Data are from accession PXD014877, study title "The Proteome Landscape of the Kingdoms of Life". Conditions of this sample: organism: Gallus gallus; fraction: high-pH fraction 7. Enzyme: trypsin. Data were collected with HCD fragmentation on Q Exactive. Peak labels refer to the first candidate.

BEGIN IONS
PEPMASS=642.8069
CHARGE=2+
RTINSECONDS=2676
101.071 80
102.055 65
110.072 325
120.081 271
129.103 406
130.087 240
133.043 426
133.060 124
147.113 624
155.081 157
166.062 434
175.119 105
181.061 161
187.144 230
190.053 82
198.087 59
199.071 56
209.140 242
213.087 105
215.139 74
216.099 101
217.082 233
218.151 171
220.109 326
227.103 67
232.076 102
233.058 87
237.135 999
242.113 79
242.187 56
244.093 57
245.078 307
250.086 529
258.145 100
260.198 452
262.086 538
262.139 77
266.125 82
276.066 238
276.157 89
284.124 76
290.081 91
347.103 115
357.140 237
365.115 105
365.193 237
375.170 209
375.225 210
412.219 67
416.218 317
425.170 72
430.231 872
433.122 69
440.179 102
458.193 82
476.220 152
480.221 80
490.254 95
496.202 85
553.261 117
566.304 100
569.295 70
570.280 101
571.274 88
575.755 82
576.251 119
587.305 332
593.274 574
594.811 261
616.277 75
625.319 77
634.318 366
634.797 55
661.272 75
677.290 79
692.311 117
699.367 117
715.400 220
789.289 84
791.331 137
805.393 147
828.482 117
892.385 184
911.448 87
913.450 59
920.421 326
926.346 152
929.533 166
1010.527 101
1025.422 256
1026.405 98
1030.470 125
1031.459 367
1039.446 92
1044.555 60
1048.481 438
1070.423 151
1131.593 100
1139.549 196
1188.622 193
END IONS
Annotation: 237.135 b2, 147.113 y1, 593.274 y10++, 260.198 y2, 1048.481 y9, 129.103 y1-H2O, 1031.459 y9-NH3, 920.421 y8, 110.072 immonium H, 1025.422 b9, 209.140 a2, 130.087 y1-NH3, 365.193 b3, 375.225 y3, 892.385 b8-H2O, 805.393 y7, 1030.470 y9-H2O, 692.311 y6, 490.254 y4, 480.221 b4, 101.071 immonium Q, 433.122 int. SDDD, 242.187 y2-H2O
Peptide: VHQDLSDDDIK
Confidence in the match: 99%
Mods: none
Formula: C53H85N15O22
Mass error: -0.1 ppm
Matched intensity: 35%
Neutral mass: 1283.599 Da
Stretches of unproven order: S6-D7